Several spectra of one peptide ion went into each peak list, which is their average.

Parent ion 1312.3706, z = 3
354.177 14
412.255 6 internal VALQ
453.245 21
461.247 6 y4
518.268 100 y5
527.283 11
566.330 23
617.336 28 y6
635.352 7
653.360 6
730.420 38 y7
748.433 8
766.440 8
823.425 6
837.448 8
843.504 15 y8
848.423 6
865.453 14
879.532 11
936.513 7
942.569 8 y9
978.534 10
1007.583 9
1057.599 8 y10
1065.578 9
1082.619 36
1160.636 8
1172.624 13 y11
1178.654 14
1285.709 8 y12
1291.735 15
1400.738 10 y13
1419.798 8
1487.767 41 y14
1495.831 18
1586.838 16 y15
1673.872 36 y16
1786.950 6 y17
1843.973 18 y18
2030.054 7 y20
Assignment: VEDLVN(+0.98)RSIEPLKVALQDAGLSVSDIDDVILVGGQTR
Chance of being right: 0.75
Alternatives: VEDLVNR(+0.98)SIEPLKVALQDAGLSVSDIDDVILVGGQTR (0.15)
Too few site-determining ions to place the modification firmly.
Protein match: Chaperone protein DnaK (dnaK, P0A6Y8)
Position in protein: 309-345

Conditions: Derived from Escherichia coli. MS2 fragmentation method: HCD.